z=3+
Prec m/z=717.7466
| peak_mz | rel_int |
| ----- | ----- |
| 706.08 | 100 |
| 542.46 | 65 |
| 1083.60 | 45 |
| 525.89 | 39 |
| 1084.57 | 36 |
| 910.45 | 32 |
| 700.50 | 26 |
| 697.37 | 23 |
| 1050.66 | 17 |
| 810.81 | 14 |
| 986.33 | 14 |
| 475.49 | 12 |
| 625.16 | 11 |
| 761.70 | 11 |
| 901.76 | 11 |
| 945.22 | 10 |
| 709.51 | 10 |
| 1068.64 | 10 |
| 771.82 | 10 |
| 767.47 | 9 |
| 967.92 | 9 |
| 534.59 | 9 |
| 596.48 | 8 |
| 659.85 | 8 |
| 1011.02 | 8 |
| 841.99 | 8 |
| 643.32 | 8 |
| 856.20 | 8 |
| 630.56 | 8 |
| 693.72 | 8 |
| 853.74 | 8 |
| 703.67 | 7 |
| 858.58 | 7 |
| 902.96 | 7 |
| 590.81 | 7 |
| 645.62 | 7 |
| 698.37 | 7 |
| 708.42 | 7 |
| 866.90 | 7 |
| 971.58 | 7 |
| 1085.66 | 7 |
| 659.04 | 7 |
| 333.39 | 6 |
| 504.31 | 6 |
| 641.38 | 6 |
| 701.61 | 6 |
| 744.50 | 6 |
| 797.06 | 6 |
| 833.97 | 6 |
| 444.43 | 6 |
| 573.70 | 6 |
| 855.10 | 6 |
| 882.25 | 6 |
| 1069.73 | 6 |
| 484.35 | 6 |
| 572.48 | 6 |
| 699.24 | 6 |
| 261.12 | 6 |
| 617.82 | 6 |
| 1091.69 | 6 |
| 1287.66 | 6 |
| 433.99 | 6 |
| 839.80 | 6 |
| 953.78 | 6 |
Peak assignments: 475.49 b10-H2O++, 484.35 b10++, 525.89 b11-H2O++, 542.46 y10++, 643.32 y12++, 761.70 b15++, 767.47 b8, 858.58 y8, 910.45 b18++, 967.92 b19++, 1011.02 y20-NH3++ or y20-H2O++, 1050.66 b11-H2O, 1068.64 b11, 1069.73 b11 13C, 1083.60 y10, 1084.57 y10 13C
Top candidate: IPVSGSIIVTTPQDIALLDAK
Estimated probability: 80%
Other contenders: IPVSGSIIVTTPQDIALIDAK [10%]
Measured neutral mass: 2150.218 Da

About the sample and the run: The study covers Bathymodiolus thermophilus and Bathymodiolus azoricus. The sample: material: gill tissue. Cleaved with trypsin. Fragment m/z values are accurate only to about 0.5.